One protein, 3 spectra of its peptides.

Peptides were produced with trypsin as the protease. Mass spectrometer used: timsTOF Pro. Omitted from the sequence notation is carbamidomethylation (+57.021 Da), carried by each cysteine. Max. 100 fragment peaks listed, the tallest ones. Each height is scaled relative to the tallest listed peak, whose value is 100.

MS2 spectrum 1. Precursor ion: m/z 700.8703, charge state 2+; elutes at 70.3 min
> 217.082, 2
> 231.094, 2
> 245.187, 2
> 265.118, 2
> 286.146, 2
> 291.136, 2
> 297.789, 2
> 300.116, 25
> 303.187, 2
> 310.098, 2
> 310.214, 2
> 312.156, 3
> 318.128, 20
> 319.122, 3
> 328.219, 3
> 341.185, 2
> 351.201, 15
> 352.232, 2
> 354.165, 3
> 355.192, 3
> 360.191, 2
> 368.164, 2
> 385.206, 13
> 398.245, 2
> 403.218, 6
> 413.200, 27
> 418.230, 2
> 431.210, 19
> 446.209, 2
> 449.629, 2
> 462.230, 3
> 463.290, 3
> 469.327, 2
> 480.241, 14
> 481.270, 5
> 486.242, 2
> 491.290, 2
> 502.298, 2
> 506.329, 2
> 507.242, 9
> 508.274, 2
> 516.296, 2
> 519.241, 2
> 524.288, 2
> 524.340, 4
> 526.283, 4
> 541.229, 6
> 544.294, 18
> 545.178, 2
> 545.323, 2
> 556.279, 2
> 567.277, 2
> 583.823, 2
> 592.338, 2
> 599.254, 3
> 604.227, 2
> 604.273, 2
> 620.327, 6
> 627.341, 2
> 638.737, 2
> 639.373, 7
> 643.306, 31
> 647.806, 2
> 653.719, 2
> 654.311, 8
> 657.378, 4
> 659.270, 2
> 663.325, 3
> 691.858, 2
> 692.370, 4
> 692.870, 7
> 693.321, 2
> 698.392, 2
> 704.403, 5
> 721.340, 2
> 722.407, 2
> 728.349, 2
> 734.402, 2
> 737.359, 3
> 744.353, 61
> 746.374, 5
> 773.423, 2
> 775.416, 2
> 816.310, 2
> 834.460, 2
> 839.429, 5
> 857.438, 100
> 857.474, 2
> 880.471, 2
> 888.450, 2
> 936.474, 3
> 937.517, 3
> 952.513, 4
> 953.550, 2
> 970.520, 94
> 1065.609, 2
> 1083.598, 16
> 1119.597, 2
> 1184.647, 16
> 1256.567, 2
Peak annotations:
* 351.20 = y(3)
* 480.24 = y(4)
* 643.31 = y(5)
* 744.35 = y(6)
* 857.44 = y(7)
* 970.52 = y(8)
* 1083.60 = y(9)
* 1184.65 = y(10)
* 217.08 = b(2)
* 318.13 = b(3)
* 431.21 = b(4)
* 544.29 = b(5)
* 657.38 = b(6)
* 462.23 = y(4)-H2O
* 839.43 = y(7)-H2O
* 952.51 = y(8)-H2O
* 583.82 = y(10)-H2O++
* 300.12 = b(3)-H2O
* 413.20 = b(4)-H2O
* 526.28 = b(5)-H2O
* 639.37 = b(6)-H2O
* 403.22 = a(4)
* 516.30 = a(5)
* 691.86 = p-H2O++
* 265.12 = int. TY
* 310.21 = int. TII-H2O
* 328.22 = int. TII
* 507.24 = int. LTYE
* 541.23 = int. TYEF
Proposed sequence: SETIILTYEFGK
Reliability: 99%

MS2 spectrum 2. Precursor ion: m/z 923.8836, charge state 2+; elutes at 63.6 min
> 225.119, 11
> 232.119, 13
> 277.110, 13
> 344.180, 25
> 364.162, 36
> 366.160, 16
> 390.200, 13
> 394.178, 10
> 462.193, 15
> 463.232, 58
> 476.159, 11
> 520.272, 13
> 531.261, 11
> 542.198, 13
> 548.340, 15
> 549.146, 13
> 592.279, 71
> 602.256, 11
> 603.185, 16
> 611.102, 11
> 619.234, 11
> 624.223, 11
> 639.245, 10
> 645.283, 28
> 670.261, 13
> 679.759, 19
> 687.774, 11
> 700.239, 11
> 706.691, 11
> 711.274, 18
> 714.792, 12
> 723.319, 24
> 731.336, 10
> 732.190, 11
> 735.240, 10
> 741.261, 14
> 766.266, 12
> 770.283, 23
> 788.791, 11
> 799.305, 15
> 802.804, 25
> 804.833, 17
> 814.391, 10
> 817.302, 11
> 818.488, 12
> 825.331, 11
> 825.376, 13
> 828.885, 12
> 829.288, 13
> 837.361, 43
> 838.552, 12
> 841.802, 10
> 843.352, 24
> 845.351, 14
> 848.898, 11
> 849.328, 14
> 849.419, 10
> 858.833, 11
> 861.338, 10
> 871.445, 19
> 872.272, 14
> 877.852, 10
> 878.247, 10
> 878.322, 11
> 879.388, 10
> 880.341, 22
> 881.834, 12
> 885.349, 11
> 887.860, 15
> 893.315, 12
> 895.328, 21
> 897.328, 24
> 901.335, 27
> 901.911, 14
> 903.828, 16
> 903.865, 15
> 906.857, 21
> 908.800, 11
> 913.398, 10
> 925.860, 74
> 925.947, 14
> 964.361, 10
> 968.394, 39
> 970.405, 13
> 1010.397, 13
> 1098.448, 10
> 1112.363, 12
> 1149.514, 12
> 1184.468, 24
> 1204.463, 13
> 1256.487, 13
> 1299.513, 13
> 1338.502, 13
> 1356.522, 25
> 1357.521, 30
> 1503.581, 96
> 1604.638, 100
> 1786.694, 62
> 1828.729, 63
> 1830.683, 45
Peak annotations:
* 364.16 = y(3)
* 463.23 = y(4)
* 592.28 = y(5)
* 723.32 = y(6)
* 837.36 = y(7)
* 968.39 = y(8)
* 1184.47 = y(10)
* 1299.51 = y(11)
* 1356.52 = y(12)
* 1503.58 = y(13)
* 1604.64 = y(14)
* 344.18 = b(3)
* 879.39 = b(8)
* 1010.40 = b(9)
* 1338.50 = y(12)-H2O
* 670.26 = y(12)-NH3++
* 225.12 = b(2)-H2O
* 645.28 = b(6)-H2O
* 1357.52 = y(12) isotope
Proposed sequence: EITFGDSEMNMEVCGK
Reliability: 99%

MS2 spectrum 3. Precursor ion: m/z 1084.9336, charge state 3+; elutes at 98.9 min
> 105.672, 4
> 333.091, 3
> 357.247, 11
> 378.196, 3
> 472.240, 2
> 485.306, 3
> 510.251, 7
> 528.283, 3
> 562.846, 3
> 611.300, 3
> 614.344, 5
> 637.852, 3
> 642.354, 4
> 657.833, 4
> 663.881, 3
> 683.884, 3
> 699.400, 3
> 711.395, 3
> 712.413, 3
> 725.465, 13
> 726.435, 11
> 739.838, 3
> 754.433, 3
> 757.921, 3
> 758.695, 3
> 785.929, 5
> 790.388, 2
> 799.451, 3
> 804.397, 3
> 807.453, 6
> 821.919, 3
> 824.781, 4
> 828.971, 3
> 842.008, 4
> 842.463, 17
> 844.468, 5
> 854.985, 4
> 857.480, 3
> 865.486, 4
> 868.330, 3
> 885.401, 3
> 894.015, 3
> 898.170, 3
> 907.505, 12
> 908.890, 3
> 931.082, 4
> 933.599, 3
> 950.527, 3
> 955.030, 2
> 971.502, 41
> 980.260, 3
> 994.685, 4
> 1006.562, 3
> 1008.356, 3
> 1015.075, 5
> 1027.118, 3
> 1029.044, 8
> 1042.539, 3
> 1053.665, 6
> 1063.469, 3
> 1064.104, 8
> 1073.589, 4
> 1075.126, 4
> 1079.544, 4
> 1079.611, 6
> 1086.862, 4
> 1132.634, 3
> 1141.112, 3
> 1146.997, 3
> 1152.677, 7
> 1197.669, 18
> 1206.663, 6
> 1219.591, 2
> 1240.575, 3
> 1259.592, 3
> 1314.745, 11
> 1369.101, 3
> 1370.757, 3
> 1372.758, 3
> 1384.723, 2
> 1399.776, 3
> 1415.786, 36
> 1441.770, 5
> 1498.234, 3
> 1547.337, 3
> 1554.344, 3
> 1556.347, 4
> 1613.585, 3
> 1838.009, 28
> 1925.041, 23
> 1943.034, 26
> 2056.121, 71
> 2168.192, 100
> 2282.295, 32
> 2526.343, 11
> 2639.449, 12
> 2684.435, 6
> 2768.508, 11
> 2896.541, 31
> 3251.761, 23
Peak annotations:
* 357.25 = y(3)
* 485.31 = y(4)
* 614.34 = y(5)
* 842.46 = y(7)
* 971.50 = y(8)
* 1197.67 = y(10)
* 1838.01 = y(16)
* 2684.44 = y(23)
* 725.47 = b(6)
* 1314.75 = b(11)
* 1415.79 = b(12)
* 807.45 = b(14)++
* 907.51 = b(16)++
* 1943.03 = b(17)
* 2056.12 = b(18)
* 2282.30 = b(20)
* 2526.34 = b(22)
* 2639.45 = b(23)
* 2768.51 = b(24)
* 2896.54 = b(25)
* 711.40 = y(12)-H2O++
* 699.40 = b(12)-H2O++
* 854.99 = b(15)-H2O++
* 1925.04 = b(17)-H2O
* 1132.63 = b(20)-H2O++
Proposed sequence: TIQLLRPDTLYTPTLSELIIEDIEQPLK
Reliability: 99%

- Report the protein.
  Alpha-2-macroglobulin (LOC113115116, A0A6P6QYB1, Carassius auratus).

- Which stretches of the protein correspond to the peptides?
  EITFGDSEMNMEVCGK (235-250), SETIILTYEFGK (335-346), TIQLLRPDTLYTPTLSELIIEDIEQPLK (445-472).

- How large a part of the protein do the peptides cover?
  4% (56 of 1427 residues).